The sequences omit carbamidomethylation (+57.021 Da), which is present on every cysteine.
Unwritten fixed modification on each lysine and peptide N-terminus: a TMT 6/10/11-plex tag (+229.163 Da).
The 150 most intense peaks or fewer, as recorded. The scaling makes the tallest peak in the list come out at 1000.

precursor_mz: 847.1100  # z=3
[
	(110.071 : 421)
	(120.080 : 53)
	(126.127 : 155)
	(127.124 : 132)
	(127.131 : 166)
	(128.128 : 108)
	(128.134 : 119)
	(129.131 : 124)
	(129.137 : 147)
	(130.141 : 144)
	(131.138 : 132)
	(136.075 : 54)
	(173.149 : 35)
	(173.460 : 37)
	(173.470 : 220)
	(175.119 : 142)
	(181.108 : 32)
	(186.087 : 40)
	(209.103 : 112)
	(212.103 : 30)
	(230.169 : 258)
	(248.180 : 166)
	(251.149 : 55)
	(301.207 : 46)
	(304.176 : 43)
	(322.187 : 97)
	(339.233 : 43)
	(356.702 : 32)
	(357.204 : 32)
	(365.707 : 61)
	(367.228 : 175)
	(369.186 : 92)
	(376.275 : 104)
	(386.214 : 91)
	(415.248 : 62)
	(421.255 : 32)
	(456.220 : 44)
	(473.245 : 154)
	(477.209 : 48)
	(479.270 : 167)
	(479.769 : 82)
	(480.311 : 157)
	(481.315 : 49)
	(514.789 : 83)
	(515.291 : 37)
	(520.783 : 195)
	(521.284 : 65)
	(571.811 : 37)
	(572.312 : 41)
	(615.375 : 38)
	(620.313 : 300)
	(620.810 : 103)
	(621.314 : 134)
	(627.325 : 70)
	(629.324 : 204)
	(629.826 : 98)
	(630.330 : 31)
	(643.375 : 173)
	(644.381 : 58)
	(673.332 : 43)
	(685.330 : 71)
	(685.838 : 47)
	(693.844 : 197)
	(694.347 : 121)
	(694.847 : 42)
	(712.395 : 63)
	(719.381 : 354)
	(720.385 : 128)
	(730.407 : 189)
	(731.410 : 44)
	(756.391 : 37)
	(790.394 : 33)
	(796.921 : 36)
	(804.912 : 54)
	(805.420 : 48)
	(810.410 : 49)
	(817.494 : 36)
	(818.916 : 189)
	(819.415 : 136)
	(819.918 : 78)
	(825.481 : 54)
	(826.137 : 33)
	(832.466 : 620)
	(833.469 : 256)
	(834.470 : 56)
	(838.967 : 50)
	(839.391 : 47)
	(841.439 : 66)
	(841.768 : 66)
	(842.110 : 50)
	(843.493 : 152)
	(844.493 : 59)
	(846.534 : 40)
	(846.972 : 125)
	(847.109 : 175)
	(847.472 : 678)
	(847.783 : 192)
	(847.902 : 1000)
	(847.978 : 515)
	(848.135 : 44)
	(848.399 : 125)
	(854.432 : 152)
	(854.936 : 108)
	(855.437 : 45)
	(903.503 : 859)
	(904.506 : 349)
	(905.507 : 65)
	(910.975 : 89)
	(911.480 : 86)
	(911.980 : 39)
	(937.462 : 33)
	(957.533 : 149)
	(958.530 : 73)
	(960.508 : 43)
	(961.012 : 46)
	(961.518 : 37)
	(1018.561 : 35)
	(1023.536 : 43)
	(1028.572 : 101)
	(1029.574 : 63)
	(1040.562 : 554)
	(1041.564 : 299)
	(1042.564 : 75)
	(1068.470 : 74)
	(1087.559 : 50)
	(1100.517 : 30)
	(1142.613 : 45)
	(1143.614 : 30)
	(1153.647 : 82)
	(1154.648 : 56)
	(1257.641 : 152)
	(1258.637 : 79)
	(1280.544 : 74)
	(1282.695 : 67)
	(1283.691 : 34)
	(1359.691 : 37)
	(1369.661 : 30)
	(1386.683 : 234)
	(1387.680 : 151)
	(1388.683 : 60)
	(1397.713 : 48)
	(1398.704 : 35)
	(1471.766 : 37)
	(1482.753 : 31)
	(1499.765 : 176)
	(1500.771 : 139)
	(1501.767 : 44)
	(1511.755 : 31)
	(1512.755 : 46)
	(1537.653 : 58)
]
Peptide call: HLYSLNANDEIHALVFSPNR
ID confidence: high, 99%
Molecular formula: C111[13C]4H176N31[15N]O33
Precursor error: -4.0 ppm
Bond coverage: 18 of 19
Measured neutral mass: 2538.308 Da
Stretches of unproven order: P18-N19
Peak assignments: imm H = 110.07 | imm F = 120.08 | reporter = 126.13 | reporter = 127.12 | reporter = 127.13 | reporter = 128.13 | reporter = 128.13 | reporter = 129.13 | reporter = 129.14 | reporter = 130.14 | reporter = 131.14 | imm Y = 136.08 | y1 = 175.12 | internal-HA-CO = 181.11 | internal-NA = 186.09 | internal-HA = 209.10 | internal-PN = 212.10 | tag ion = 230.17 | internal-IH = 251.15 | b3^2+ = 322.19 | a1 = 339.23 | b4-H2O^2+ = 356.70 | b4^2+ = 365.71 | b1 = 367.23 | y3-NH3 = 369.19 | y3 = 386.21 | internal-HALV = 421.26 | y4-NH3 = 456.22 | y4 = 473.25 | b6^2+ = 479.27 | b6^2+ isotope = 479.77 | b2 = 480.31 | b2 isotope = 481.32 | b7^2+ = 514.79 | b7^2+ isotope = 515.29 | y9^2+ = 520.78 | y9^2+ isotope = 521.28 | b8^2+ = 571.81 | b8^2+ isotope = 572.31 | a3 = 615.38 | y5 = 620.31 | y5 isotope = 621.31 | b9^2+ = 629.32 | b9^2+ isotope = 629.83 | b9^2+ 2nd isotope = 630.33 | b3 = 643.38 | b3 isotope = 644.38 | b10-NH3^2+ = 685.33 | b10-NH3^2+ isotope = 685.84 | b10^2+ = 693.84 | b10^2+ isotope = 694.35 | b10^2+ 2nd isotope = 694.85 | b4-H2O = 712.40 | y6 = 719.38 | y6 isotope = 720.39 | b4 = 730.41 | b4 isotope = 731.41 | b12-NH3^2+ = 810.41 | b12^2+ = 818.92 | b12^2+ isotope = 819.42 | b12^2+ 2nd isotope = 819.92 | b5-H2O = 825.48 | y7 = 832.47 | y7 isotope = 833.47 | y7 2nd isotope = 834.47 | p-NH3^3+ = 841.44 | p-NH3^3+ isotope = 841.77 | p-NH3^3+ 2nd isotope = 842.11 | b5 = 843.49 | b5 isotope = 844.49 | p^3+ = 847.11 | b13^2+ = 854.43 | b13^2+ isotope = 854.94 | b13^2+ 2nd isotope = 855.44 | y8 = 903.50 | y8 isotope = 904.51 | y8 2nd isotope = 905.51 | b14^2+ = 910.98 | b14^2+ isotope = 911.48 | b14^2+ 2nd isotope = 911.98 | b6 = 957.53 | b6 isotope = 958.53 | b15^2+ = 960.51 | b15^2+ isotope = 961.01 | b15^2+ 2nd isotope = 961.52 | y9-NH3 = 1023.54 | b7 = 1028.57 | b7 isotope = 1029.57 | y9 = 1040.56 | y9 isotope = 1041.56 | y9 2nd isotope = 1042.56 | b8 = 1142.61 | b8 isotope = 1143.61 | y10 = 1153.65 | y10 isotope = 1154.65 | b9 = 1257.64 | b9 isotope = 1258.64 | y11 = 1282.70 | y11 isotope = 1283.69 | b10-NH3 = 1369.66 | b10 = 1386.68 | b10 isotope = 1387.68 | b10 2nd isotope = 1388.68 | y12 = 1397.71 | y12 isotope = 1398.70 | a11 = 1471.77 | b11 = 1499.77 | b11 isotope = 1500.77 | b11 2nd isotope = 1501.77 | y13 = 1511.76 | y13 isotope = 1512.76

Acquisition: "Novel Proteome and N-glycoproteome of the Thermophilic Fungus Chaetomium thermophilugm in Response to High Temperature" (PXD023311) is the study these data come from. Sample source (organism): Thermochaetoides thermophila. Sample conditions: strain: CGMCC 3.17990; material: mycelium; medium: CCM medium; time: 3 days growth; temperature: 30, 50 and 55 °C mixed in one TMT set; fraction: 13. Protease: trypsin. Measured on Q Exactive Plus (HCD).